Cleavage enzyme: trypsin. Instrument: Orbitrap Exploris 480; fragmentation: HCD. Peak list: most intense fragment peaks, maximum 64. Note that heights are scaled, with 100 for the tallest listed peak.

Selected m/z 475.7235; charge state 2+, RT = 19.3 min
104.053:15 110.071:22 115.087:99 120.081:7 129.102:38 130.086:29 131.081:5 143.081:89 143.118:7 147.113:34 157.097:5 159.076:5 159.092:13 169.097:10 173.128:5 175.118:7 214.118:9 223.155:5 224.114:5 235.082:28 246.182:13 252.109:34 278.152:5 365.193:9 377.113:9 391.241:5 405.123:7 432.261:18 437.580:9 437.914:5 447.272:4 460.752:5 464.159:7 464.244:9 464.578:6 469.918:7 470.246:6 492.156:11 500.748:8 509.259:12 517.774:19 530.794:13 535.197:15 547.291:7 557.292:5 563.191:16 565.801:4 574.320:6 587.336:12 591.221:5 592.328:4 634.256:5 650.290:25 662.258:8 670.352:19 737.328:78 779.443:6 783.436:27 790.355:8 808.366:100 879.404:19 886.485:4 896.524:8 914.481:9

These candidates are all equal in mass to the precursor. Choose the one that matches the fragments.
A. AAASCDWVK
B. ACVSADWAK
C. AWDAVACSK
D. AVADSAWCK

A
b and y ions matched: 10 for A, 2 for B, 2 for C and 2 for D.

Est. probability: 0.99
Fragment assignments: 147.113 y1 | 246.182 y2 | 432.261 y3 | 547.291 y4 | 650.290 y5 | 737.328 y6 | 808.366 y7 | 879.404 y8 | 143.081 b2 | 214.118 b3 | 129.102 y1-H2O | 130.086 y1-NH3 | 790.355 y7-H2O | 115.087 a2 | 131.081 internal AS-CO | 159.076 internal AS | 377.113 internal ASCD | 405.123 internal CDW | 492.156 internal SCDW | 159.092 imm(W)